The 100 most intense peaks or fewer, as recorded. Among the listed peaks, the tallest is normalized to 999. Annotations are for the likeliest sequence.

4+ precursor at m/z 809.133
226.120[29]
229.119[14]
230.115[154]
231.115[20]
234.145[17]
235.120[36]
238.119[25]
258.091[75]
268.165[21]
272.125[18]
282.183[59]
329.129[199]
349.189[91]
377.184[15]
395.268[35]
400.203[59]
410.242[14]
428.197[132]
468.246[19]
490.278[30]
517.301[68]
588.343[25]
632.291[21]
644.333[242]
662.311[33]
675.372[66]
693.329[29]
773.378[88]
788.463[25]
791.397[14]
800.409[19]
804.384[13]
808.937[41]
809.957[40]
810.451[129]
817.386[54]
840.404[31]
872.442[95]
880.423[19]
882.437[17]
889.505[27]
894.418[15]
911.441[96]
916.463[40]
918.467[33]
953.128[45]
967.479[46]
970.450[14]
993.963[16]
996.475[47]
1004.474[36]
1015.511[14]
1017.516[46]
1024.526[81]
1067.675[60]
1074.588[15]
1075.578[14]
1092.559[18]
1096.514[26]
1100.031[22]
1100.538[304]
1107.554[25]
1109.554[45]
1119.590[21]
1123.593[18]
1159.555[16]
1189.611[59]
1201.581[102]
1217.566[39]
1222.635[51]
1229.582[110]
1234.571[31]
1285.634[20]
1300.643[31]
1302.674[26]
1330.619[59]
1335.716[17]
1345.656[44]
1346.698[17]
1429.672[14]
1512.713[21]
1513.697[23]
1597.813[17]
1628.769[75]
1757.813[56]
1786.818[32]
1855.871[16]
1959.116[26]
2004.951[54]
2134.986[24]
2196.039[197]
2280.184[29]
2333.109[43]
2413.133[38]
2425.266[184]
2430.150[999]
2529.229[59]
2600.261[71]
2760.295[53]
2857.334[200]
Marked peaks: 2430.15 [y20] | 1100.54 [y8] | 644.33 [y4] | 2857.33 [y24] | 329.13 [int(PC[Carbamidomethyl]A)] | 2196.04 [y18] | 230.12 [b3] | 428.20 [int(PC[Carbamidomethyl]AV)] | 1229.58 [y9] | 872.44 [y6] | 349.19 [a4] | 773.38 [y5] | 258.09 [int(PC[Carbamidomethyl])] | 2600.26 [y22] | 2529.23 [y21] | 2004.95 [b19] | 2760.30 [y23] | 953.13 [y24^3] | 2333.11 [y19] | 2413.13 [y20-NH3] | 235.12 [int(PH)] | 662.31 [int(PC[Carbamidomethyl]AVPH)] | 1300.64 [y22^2] | 1512.71 [y12] | 268.17 [int(AVP)] | 231.12 [int(MV)] | 993.96 [b19-H2O^2] | 377.18 [b4] | 229.12 [int(VE)] | 804.38 [b8]
Peptide: TAGFPC[Carbamidomethyl]AVPHPGRPFEPADEPMVEPWWR
Confidence: 99%
Mods: carbamidomethylation on C6; Formula: C149H209N39O39S2; Theoretical neutral mass: 3232.5011 Da; Backbone bonds with an ion: 14 of 27; Protein's organism: Streptomyces rimosus

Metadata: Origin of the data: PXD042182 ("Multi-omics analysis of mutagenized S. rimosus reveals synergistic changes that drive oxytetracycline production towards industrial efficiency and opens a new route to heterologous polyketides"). Species of origin: Streptomyces rimosus subsp. rimosus. Conditions of this sample: material: cells. Cleaved with trypsin. Spectra were acquired on Q Exactive HF. Multiply charged fragments may be listed at their singly charged m/z, since the data were charge-deconvoluted.